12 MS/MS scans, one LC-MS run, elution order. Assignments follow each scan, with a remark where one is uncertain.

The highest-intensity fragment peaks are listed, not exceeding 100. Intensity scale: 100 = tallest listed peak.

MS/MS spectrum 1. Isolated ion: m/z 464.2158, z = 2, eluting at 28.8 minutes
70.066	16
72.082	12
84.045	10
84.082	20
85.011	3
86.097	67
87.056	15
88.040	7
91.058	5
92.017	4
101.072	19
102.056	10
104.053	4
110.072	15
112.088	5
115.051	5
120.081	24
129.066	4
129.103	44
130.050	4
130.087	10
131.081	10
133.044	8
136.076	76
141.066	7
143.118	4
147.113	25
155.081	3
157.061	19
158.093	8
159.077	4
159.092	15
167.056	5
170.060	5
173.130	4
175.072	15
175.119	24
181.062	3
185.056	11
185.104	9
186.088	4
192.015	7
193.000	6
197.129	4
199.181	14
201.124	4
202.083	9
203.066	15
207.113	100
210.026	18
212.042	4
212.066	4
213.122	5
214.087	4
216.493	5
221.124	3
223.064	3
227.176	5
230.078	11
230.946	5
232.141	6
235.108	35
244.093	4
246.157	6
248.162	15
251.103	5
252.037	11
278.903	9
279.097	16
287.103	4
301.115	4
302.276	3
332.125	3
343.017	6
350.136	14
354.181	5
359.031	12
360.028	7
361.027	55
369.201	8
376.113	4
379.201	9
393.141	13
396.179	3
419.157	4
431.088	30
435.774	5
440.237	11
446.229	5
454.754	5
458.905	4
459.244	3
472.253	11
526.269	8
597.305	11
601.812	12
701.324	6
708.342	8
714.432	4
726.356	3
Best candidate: SDQAFMTK [0.90]
Elemental formula: C39H62N10O14S | Monoisotopic mass: 926.4168 Da | Precursor mass error: +0.3 ppm | Cleavages seen: 6 of 7 | Protein's organism: Ectocarpus siliculosus
Assigned peaks:
y_1: 147.11
y_2: 248.16
y_3: 379.20
y_4: 526.27
y_5: 597.31
b_2: 203.07
y_1-H2O: 129.10
y_1-NH3: 130.09
y_6-NH3: 708.34
y_6-H2O++: 354.18
b_2-H2O: 185.06
a_2: 175.07
immonium Q-NH3: 84.05
immonium K-NH3: 84.08
immonium D: 88.04
immonium Q: 101.07
immonium M: 104.05
immonium F: 120.08

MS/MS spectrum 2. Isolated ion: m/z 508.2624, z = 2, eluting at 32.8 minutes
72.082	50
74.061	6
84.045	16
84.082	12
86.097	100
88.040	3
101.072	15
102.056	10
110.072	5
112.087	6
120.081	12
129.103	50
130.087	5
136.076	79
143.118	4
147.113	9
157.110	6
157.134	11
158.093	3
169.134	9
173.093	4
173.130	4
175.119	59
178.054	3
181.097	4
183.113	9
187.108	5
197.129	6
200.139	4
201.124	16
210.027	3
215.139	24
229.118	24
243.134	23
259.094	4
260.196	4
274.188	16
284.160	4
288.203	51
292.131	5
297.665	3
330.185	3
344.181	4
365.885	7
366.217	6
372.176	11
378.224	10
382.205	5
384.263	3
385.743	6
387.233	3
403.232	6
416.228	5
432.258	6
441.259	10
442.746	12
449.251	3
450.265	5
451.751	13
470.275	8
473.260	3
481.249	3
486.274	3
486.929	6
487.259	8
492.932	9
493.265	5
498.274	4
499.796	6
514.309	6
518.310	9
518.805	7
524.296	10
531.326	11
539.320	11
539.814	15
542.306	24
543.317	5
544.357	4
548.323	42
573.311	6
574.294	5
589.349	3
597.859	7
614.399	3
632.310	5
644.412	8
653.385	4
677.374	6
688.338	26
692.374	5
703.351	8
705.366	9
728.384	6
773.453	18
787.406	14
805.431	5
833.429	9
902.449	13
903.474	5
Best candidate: IDVNN[Deamidated]ANVR [0.35]; or IDVN[Deamidated]NANVR [0.35]; or IDVNNAN[Deamidated]VR [0.25]
These differ only in where the modification sits.
Protein's organism: Ectocarpus siliculosus
Assigned peaks (best match):
y_1: 175.12
y_2: 274.19
y_5: 574.29
y_6: 688.34
y_7: 787.41
b_2: 229.12
y_1-H2O: 157.11
y_1-NH3: 158.09
y_4-H2O: 441.26
a_2: 201.12
immonium V: 72.08
immonium L/I: 86.10
immonium D: 88.04
immonium R-NH3: 112.09

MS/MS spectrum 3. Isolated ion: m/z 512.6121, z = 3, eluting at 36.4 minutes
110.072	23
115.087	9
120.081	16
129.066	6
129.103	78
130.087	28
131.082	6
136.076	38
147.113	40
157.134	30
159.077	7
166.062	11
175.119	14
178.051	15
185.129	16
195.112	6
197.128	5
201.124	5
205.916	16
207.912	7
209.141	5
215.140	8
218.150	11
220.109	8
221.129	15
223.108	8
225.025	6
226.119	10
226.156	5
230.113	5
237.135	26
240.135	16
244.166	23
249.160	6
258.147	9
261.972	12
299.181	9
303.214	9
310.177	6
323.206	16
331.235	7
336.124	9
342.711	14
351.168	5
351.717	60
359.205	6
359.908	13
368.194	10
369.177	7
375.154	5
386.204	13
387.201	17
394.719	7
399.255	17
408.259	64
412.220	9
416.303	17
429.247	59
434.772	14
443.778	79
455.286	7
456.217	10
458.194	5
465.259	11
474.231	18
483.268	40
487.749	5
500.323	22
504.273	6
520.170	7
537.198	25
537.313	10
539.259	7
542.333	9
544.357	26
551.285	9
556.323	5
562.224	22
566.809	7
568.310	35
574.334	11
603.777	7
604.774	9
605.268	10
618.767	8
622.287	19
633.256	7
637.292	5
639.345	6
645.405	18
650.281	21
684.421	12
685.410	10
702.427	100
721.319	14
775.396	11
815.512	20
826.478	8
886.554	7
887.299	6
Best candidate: KEQC[Trioxidation]LALGTQLRK [0.90]
Elemental formula: C63H114N20O22S | Monoisotopic mass: 1534.8137 Da | Precursor mass error: +0.5 ppm | Cleavages seen: 11 of 12 | Protein's organism: Ectocarpus siliculosus
Assigned peaks:
y_1: 147.11
y_2: 303.21
y_3: 416.30
y_4: 544.36
y_5: 645.41
y_5++: 323.21
y_6: 702.43
y_6++: 351.72
y_7: 815.51
y_7++: 408.26
y_8: 886.55
y_8++: 443.78
y_9++: 500.32
b_2: 258.15
b_3: 386.20
b_4: 537.20
b_5: 650.28
b_6: 721.32
y_1-H2O: 129.10
y_1-NH3: 130.09
y_6-H2O: 684.42
y_6-H2O++: 342.71
y_7-H2O++: 399.26
y_8-H2O++: 434.77
y_10-H2O++: 566.81
b_2-H2O: 240.14
b_3-H2O: 368.19
b_3-NH3: 369.18
b_4-NH3: 520.17
b_5-NH3: 633.26
a_5: 622.29
int. GT-CO: 131.08
int. LA-CO: 157.13
int. GT: 159.08
int. LA: 185.13
int. TQ: 230.11
int. C[Trioxidation]LA: 336.12

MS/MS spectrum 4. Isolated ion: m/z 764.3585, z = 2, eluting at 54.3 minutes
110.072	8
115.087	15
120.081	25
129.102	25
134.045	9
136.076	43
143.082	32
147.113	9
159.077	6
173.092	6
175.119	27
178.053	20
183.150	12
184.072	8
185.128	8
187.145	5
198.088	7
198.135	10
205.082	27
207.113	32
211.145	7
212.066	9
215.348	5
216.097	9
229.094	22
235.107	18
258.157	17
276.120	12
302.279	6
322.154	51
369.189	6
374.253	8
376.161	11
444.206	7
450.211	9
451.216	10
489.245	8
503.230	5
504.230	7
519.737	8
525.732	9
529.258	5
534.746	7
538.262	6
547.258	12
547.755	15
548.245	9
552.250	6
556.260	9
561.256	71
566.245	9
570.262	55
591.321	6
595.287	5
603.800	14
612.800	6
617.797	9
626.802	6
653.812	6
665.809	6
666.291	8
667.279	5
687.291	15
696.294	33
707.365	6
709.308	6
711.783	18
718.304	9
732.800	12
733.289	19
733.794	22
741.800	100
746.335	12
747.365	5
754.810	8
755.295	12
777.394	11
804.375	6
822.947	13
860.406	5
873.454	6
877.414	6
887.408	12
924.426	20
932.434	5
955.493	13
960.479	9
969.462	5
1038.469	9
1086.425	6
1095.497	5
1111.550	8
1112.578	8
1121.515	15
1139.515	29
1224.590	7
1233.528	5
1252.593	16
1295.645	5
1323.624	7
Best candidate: AYSLRDAM[Oxidation]NTLAAD [0.99]
Elemental formula: C63H102N18O24S | Monoisotopic mass: 1526.7035 Da | Precursor mass error: -0.7 ppm | Cleavages seen: 11 of 13 | Protein's organism: Ectocarpus siliculosus
Assigned peaks:
y_1: 134.05
y_2: 205.08
y_3: 276.12
y_10++: 547.26
y_11++: 603.80
b_2: 235.11
b_5: 591.32
b_7: 777.39
b_8: 924.43
b_9: 1038.47
b_9++: 519.74
b_10: 1139.52
b_10++: 570.26
b_11: 1252.59
b_11++: 626.80
b_12: 1323.62
y_11-NH3++: 595.29
b_10-H2O: 1121.52
b_10-H2O++: 561.26
b_11-H2O++: 617.80
b_12-NH3++: 653.81
a_2: 207.11
a_12: 1295.65
immonium Y: 136.08
y_10++ iso1: 547.76

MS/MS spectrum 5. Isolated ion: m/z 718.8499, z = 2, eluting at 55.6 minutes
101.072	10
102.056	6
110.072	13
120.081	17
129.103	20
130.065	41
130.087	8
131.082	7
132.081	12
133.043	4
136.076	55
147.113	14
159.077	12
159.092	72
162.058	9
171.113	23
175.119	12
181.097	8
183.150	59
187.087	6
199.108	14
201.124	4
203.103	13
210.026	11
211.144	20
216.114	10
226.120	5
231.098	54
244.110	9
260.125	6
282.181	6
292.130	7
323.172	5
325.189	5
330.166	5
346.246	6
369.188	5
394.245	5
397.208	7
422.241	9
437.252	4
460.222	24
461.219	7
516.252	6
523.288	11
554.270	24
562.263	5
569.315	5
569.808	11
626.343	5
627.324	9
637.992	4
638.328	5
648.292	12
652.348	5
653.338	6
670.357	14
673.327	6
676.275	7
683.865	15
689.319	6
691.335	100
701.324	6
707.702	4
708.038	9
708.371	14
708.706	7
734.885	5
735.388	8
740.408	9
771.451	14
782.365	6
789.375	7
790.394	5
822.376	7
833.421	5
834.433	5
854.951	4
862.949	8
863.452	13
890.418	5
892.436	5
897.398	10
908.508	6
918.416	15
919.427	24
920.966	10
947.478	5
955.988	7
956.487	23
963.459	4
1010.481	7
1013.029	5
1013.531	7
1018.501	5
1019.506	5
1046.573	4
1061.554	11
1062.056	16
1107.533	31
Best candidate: TEVPLDETDYVR [0.99]
Elemental formula: C62H97N15O24 | Monoisotopic mass: 1435.6831 Da | Precursor mass error: +1.5 ppm | Cleavages seen: 7 of 11 | Protein's organism: Ectocarpus siliculosus
Assigned peaks:
y_1: 175.12
y_3: 437.25
y_6: 782.37
y_7: 897.40
y_8: 1010.48
y_9: 1107.53
y_9++: 554.27
b_2: 231.10
b_3: 330.17
a_2: 203.10
immonium E: 102.06
immonium Y: 136.08

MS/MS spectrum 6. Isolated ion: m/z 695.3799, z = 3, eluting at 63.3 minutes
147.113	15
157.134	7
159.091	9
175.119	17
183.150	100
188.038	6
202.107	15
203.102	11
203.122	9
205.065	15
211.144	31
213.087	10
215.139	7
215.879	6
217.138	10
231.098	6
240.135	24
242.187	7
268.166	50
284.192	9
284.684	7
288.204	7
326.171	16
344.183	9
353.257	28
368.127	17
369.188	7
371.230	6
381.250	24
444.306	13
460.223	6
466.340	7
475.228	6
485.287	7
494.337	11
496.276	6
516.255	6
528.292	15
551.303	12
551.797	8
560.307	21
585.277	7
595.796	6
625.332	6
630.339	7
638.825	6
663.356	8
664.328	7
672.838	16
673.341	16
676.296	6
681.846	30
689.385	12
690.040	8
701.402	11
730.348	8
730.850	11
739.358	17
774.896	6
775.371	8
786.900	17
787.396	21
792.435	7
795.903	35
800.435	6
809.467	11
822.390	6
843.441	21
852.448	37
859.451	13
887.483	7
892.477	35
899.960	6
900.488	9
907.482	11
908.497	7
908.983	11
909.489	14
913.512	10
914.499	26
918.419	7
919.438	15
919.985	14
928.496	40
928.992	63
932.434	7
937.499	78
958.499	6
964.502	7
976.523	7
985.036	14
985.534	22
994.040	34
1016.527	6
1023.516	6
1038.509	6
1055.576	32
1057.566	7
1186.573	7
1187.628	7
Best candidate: EKLETWLKPLDNEQLVK via the M+1 peak [0.35]
Assigned peaks:
y_1: 147.11
y_9: 1055.58
y_9++: 528.29
y_15++: 913.51
b_3: 371.23
b_6: 787.40
b_7: 900.49
b_2-H2O: 240.14
parent-NH3+++: 689.39
immonium W: 159.09

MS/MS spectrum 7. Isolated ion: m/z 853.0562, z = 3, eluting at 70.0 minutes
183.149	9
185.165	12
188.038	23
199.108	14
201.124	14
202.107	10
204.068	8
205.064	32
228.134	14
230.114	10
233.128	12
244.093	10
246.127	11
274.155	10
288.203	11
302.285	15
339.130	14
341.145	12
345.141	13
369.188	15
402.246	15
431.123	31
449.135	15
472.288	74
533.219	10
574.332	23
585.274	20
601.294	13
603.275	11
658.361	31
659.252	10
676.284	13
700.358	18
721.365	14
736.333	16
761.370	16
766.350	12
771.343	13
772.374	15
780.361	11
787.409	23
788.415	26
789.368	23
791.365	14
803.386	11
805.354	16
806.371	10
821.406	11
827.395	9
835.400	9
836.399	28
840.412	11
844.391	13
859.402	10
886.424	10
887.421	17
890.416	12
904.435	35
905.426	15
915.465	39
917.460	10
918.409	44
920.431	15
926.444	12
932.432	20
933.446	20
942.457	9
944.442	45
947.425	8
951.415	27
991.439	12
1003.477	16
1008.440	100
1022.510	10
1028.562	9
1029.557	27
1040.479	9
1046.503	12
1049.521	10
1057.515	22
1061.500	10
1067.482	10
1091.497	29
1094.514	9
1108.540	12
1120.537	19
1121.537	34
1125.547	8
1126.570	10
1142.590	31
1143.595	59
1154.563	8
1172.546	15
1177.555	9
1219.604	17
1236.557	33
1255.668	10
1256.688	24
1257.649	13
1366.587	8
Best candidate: GMPTSLW[Dioxidation]VSTTQDLGDDM[Oxidation]TANLR [0.50]; or GM[Dioxidation]PTSLWVSTTQDLGDDM[Oxidation]TANLR [0.35]
These differ only in where the modification sits.
Protein's organism: Ectocarpus siliculosus
Assigned peaks (best match):
y_2: 288.20
y_3: 402.25
y_5: 574.33
y_6: 721.37
y_7: 836.40
y_8: 951.42
y_9: 1008.44
y_10: 1121.54
y_11: 1236.56
b_7: 805.35
b_8: 904.44
b_9: 991.44
y_8-CH4SO: 887.42
y_9-CH4SO: 944.44
b_8-H2O: 886.42

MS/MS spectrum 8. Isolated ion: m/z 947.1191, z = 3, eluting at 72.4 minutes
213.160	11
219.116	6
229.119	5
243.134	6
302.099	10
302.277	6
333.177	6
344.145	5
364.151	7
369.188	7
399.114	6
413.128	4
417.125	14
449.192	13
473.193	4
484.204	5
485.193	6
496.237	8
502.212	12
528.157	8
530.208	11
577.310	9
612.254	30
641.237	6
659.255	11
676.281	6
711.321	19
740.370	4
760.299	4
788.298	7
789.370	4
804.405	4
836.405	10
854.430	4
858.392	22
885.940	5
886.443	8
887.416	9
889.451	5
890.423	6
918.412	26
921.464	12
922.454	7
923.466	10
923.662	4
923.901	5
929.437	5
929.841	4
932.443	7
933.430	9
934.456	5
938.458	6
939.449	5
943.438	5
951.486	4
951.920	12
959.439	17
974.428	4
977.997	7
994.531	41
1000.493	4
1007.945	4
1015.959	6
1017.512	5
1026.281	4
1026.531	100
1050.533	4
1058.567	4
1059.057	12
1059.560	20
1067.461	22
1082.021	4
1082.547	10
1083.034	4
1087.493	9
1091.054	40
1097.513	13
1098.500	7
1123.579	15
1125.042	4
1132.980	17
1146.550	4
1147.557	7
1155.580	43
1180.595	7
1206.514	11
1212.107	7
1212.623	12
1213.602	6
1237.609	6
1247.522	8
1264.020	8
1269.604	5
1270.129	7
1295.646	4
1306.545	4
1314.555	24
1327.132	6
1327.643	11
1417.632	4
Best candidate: GEDDLEEPIAVRPTSETIM[Oxidation]YPAFSR [0.99]
Elemental formula: C123H191N31O44S | Monoisotopic mass: 2838.3382 Da | Precursor mass error: -1.0 ppm | Cleavages seen: 14 of 24 | Protein's organism: Ectocarpus siliculosus
Assigned peaks:
y_5: 577.31
y_6: 740.37
y_7: 887.42
y_8: 1000.49
y_14++: 836.41
y_15++: 885.94
y_16++: 921.46
y_17++: 978.00
y_18++: 1026.53
y_19++: 1091.05
y_20++: 1155.58
y_21++: 1212.11
y_23++: 1327.13
b_3: 302.10
b_4: 417.13
b_5: 530.21
b_6: 659.26
b_7: 788.30
y_18-CH4SO++: 994.53
y_18-H2O++: 1017.51
y_19-CH4SO++: 1059.06
y_19-NH3++: 1082.55
y_20-CH4SO++: 1123.58
y_20-H2O++: 1146.55
b_4-H2O: 399.11
b_6-H2O: 641.24
a_5: 502.21
a_7: 760.30
int. DDL: 344.15
y_15++ iso1: 886.44
y_19-CH4SO++ iso1: 1059.56
y_23++ iso1: 1327.64

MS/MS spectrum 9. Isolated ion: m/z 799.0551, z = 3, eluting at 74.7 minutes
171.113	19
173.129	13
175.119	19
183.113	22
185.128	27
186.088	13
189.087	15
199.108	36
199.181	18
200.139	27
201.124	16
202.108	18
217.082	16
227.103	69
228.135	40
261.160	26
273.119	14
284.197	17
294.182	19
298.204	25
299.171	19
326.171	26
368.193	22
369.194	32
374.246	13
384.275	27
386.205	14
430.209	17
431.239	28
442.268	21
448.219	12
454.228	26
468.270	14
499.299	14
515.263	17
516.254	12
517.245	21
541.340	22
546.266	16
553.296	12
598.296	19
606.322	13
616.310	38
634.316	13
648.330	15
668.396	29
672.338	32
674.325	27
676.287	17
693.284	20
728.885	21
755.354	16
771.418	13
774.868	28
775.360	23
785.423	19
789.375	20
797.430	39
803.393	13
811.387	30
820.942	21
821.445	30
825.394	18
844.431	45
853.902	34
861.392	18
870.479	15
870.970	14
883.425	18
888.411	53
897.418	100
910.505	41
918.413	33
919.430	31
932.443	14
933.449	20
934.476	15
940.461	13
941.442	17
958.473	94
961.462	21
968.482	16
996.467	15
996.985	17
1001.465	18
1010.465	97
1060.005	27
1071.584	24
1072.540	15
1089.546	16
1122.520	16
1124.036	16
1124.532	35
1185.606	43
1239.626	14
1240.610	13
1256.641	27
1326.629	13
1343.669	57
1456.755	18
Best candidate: SEGGAGFGHAGGAVDDVLESLVHGR via the M+1 peak [0.85]
Elemental formula: C101H156N32O36 | Monoisotopic mass: 2393.1360 Da | Cleavages seen: 11 of 24 | Protein's organism: Ectocarpus siliculosus
Assigned peaks:
y_1: 175.12
y_3: 369.19
y_4: 468.27
y_6: 668.40
y_7: 797.43
y_8: 910.51
y_11: 1239.63
y_19++: 968.48
y_20++: 996.99
y_23++: 1089.55
b_2: 217.08
b_16++: 693.28
a_2: 189.09

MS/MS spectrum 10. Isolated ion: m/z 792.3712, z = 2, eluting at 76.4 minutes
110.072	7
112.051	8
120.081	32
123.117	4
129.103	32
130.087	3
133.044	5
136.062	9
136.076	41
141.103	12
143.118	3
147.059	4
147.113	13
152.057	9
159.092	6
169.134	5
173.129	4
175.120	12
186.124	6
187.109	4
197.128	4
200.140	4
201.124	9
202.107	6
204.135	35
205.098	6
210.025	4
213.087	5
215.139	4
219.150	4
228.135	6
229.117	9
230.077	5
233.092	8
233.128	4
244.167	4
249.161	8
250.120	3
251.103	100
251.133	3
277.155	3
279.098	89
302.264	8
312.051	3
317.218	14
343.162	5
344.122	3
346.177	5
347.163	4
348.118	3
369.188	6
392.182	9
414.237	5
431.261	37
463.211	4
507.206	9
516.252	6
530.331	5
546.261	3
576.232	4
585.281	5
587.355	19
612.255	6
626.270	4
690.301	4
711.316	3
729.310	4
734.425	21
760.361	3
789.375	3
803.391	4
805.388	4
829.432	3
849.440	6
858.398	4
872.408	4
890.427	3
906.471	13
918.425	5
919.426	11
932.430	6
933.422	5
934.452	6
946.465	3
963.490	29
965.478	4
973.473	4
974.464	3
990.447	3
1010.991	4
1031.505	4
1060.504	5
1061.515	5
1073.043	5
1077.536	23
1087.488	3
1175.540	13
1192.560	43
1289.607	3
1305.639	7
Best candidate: N[Deamidated]YIDNGGDFGVNLGK [0.98]
Elemental formula: C69H102N18O25 | Monoisotopic mass: 1582.7264 Da | Precursor mass error: +0.9 ppm | Cleavages seen: 13 of 14 | Protein's organism: Ectocarpus siliculosus
Assigned peaks:
y_1: 147.11
y_2: 204.14
y_3: 317.22
y_4: 431.26
y_5: 530.33
y_6: 587.36
y_7: 734.43
y_8: 849.44
y_9: 906.47
y_10: 963.49
y_11: 1077.54
y_12: 1192.56
y_13: 1305.64
b_2: 279.10
b_3: 392.18
b_4: 507.21
y_1-H2O: 129.10
y_1-NH3: 130.09
y_2-H2O: 186.12
y_2-NH3: 187.11
y_4-NH3: 414.24
y_10-NH3: 946.47
y_11-NH3: 1060.50
y_12-NH3: 1175.54
a_2: 251.10
int. NL-CO: 200.14
int. ID-CO: 201.12
int. FG: 205.10
int. NL: 228.14
int. ID: 229.12
int. DN: 230.08
int. YI-CO: 249.16
int. YI: 277.16
int. IDN: 343.16
int. DNGG: 344.12
immonium F: 120.08
immonium Y: 136.08
y_11-NH3 iso1: 1061.52

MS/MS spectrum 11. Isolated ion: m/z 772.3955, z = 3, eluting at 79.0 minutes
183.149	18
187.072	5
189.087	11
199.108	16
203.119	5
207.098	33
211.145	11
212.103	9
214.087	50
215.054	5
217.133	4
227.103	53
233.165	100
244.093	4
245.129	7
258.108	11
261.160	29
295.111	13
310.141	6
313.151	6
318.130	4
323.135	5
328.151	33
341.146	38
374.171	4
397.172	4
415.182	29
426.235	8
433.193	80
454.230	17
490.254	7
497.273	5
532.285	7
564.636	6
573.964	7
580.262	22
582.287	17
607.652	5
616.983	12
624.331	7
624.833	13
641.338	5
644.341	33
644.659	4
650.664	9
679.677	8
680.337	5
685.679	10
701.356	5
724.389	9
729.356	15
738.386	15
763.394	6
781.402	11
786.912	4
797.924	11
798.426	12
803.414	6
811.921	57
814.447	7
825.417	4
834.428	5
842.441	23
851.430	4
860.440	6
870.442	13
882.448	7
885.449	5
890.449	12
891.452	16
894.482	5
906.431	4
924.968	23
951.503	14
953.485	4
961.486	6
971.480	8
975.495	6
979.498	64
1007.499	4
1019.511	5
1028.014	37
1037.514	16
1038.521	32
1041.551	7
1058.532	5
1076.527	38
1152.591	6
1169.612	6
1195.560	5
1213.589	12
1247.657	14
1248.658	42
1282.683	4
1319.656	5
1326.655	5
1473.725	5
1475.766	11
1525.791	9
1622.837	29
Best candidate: IFPGGEIQFLHPKDGVFPETS [0.90]
Elemental formula: C109H159N25O31 | Monoisotopic mass: 2314.1634 Da | Precursor mass error: +0.6 ppm | Cleavages seen: 7 of 20 | Protein's organism: Ectocarpus siliculosus
Assigned peaks:
y_2: 207.10
y_4: 433.19
y_5: 580.26
y_10: 1076.53
y_11: 1213.59
y_19++: 1028.01
y_19+++: 685.68
b_2: 261.16
b_8: 842.44
y_2-H2O: 189.09
y_3-H2O: 318.13
y_4-H2O: 415.18
b_8-NH3: 825.42
b_13-NH3++: 724.39
a_2: 233.17
a_8: 814.45
int. PGG: 212.10
int. GGE: 244.09
int. PET-H2O: 310.14
int. PET: 328.15
int. PGGE: 341.15
int. FPE: 374.17
int. PGGEI: 454.23
int. PKDGV: 497.27
int. PGGEIQ: 582.29
int. PKDGVF: 644.34

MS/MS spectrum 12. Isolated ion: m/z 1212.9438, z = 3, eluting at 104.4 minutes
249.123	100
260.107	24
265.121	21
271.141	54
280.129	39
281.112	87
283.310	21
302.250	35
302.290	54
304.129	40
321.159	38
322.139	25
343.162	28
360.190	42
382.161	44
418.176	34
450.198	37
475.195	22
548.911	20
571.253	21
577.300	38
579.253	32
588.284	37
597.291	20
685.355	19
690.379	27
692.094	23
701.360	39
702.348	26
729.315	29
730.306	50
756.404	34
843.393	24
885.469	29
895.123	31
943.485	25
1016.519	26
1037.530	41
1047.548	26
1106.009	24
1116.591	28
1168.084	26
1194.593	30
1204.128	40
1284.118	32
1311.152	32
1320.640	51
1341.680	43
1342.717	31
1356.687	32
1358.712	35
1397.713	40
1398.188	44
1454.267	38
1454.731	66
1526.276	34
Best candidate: AAQM[Oxidation]GILALMVHEELNNKPYVINDLLGAGYTFN[Deamidated] [0.80]
Assigned peaks:
y_2: 281.11
y_3: 382.16
y_7: 730.31
y_8: 843.39
y_13: 1397.71
y_23++: 1311.15
b_3: 271.14
b_4: 418.18
b_5: 475.20
b_6: 588.28
b_7: 701.36
b_10: 1016.52
b_26++: 1454.27
b_6-NH3: 571.25
int. GYT-H2O: 304.13
int. GYT: 322.14
int. IND: 343.16
int. PYV: 360.19
int. PYVIND: 702.35

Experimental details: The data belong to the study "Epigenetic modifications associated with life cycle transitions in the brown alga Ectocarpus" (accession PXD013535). The sample derives from Ectocarpus siliculosus. Conditions of this sample: strain: Ec32; material: histones from isolated nuclei; extract: acid-extracted histones, SDS-PAGE gel band, protease digest. Digestion enzyme: trypsin. Instrument: Q Exactive HF-X; fragmentation: HCD.